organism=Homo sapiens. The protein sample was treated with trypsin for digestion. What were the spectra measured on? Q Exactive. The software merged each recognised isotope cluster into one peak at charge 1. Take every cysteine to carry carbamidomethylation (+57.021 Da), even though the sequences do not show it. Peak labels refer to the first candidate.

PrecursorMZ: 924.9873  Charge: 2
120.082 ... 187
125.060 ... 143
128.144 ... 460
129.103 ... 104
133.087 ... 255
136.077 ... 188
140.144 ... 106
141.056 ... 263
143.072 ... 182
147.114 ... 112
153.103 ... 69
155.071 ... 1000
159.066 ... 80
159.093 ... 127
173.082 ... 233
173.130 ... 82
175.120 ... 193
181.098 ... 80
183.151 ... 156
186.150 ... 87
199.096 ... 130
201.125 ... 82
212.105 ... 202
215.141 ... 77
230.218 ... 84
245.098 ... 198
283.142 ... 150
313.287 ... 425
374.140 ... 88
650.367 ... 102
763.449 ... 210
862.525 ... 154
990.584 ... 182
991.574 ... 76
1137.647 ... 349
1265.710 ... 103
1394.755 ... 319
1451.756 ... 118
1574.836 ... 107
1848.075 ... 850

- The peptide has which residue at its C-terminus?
  R, arginine.

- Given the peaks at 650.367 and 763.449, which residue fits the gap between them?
  The step is 113.082; leucine or isoleucine (L/I) has residue mass 113.084 and matches it.

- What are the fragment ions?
    175.120 y1
  650.367 y5
  763.449 y6
  862.525 y7
  990.584 y8
  1137.647 y9
  1265.710 y10
  1394.755 y11
  1574.836 y13-64
  183.151 a2
  374.140 int(PM(+15.99)E)
  120.082 immonium F

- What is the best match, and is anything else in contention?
  PLPM(+15.99)EQFQVIQSFLR
Match probability: 0.95

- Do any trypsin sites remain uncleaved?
  Missed sites: 0.